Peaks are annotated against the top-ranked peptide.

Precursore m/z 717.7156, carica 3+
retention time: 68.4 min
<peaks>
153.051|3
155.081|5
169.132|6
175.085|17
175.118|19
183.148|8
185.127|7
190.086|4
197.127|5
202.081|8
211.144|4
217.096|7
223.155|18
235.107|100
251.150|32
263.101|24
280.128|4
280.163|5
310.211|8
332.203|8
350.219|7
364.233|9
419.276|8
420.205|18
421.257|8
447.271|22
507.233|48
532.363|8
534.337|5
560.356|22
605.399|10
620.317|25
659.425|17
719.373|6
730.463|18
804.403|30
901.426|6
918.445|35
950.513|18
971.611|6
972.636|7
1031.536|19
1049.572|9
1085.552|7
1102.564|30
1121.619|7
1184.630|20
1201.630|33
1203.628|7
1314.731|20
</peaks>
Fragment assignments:
175.118	y_1
420.205	y_4
507.233	y_5
620.317	y_6
804.403	y_8
918.445	y_9
1031.536	y_10
1102.564	y_11
1201.630	y_12
1314.731	y_13
263.101	b_2
950.513	b_8
1049.572	b_9
901.426	y_9-NH3
1085.552	y_11-NH3
235.107	a_2
169.132	internal PV-CO
183.148	internal PL-CO
185.127	internal AL
197.127	internal PV
202.081	internal NS
211.144	internal PL
223.155	internal LH-CO
251.150	internal LH
310.211	internal PVL
350.219	internal VLH
364.233	internal LHL
421.257	internal HLVA
447.271	internal PVLH
560.356	internal PVLHL
659.425	internal PVLHLV
ID: DFQPVLHLVALNSPLSGGMR
Confidence: 99%
Modifications: none
Formula: C96H155N27O27S
Share of listed intensity explained: 80%
Source protein: Collagen alpha-1(XVIII) chain (COL18A1, P39060)
Protein positions: 1576-1595

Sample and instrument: organism=Homo sapiens. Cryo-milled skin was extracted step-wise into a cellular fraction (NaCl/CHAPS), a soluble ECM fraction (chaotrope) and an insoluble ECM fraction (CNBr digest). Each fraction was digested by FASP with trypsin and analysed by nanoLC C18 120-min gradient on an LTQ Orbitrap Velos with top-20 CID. Sample conditions: material: skin, hip. Cleaved with trypsin. Instrument used: LTQ Orbitrap Velos.